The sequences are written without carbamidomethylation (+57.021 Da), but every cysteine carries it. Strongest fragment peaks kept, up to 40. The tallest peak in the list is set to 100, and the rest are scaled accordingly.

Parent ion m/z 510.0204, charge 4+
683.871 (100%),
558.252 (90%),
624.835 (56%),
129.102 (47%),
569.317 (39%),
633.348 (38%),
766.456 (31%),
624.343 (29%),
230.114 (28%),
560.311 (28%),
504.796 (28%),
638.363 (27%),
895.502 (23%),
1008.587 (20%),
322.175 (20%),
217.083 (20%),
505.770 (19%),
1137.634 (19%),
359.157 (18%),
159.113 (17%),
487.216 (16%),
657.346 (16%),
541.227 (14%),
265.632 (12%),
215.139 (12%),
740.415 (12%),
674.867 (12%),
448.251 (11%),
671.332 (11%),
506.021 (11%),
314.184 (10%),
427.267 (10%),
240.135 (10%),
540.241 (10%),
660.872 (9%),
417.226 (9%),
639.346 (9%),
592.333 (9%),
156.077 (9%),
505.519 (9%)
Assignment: DEKNALTQELEKTRKYA
Estimated probability: 0.99
Modified residues: none
Theoretical neutral mass: 2036.0538 Da
Intensity explained: 82%
Backbone bonds with an ion: 9 of 16
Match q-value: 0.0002
From protein: Liprin-alpha-1 isoform X1 (LOC113500255, A0A7E5W8E7)
Precursor neutral mass: 2036.052 Da
Fragment annotation: int LT at 215.139 | a2 at 217.083 | int TQ at 230.114 | int KNA at 314.184 | int TQE at 359.157 | int KNAL at 427.267 | y7++ at 448.251 | b4 at 487.216 | y8++ at 504.796 | parent-H2O++++ at 505.519 | parent-NH3++++ at 505.770 | parent-NH3++++ isotope at 506.021 | b5-H2O at 540.241 | b5-NH3 at 541.227 | b5 at 558.252 | y9-H2O++ at 560.311 | y9++ at 569.317 | y10-H2O++ at 624.343 | y10-NH3++ at 624.835 | y10++ at 633.348 | y5 at 638.363 | b6 at 671.332 | y11-H2O++ at 674.867 | y11++ at 683.871 | y12++ at 740.415 | y6 at 766.456 | y7 at 895.502 | y8 at 1008.587 | y9 at 1137.634

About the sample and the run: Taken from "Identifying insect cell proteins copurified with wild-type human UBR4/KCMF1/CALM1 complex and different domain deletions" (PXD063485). The biological source of the sample is Trichoplusia ni. Recorded for this sample: strain: High Five cells; material: purified recombinant human UBR4/KCMF1/CALM1 complex with copurified insect proteins; extract: HisTrap affinity and size-exclusion purification. Enzyme: Asp-N. How were the spectra acquired? On Orbitrap Exploris 480, using HCD.